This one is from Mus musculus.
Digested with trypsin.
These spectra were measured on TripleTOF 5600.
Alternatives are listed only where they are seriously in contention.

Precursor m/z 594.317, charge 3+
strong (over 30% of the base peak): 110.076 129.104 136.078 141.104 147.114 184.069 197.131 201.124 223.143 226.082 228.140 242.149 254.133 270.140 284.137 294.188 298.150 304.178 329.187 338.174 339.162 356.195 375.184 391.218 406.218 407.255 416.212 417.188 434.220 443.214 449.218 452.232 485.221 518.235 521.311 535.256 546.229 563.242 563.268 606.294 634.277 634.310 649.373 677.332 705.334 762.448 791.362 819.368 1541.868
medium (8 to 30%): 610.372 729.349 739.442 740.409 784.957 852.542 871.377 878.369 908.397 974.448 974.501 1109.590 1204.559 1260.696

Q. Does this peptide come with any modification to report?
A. No, nothing to report.

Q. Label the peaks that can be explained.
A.
- 147.114: y(1)+
- 294.188: y(2)+
- 521.311: y(4)+
- 649.373: y(5)+
- 762.448: y(6)+
- 136.078: b(2)++
- 434.220: b(3)+
- 563.268: b(4)+
- 634.310: b(5)+
- 705.334: b(6)+
- 819.368: b(7)+
- 129.104: y(1)-H2O+
- 416.212: b(3)-H2O+
- 417.188: b(3)-NH3+
- 546.229: b(4)-NH3+
- 406.218: a(3)+
- 356.195: IQN internal

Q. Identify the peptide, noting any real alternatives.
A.
- RNYEAANSLIQNLFK: 99%

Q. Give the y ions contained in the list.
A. y1, y2, y4, y5 and y6.

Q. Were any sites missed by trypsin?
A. The missed-cleavage count is 1, with no cut after R1.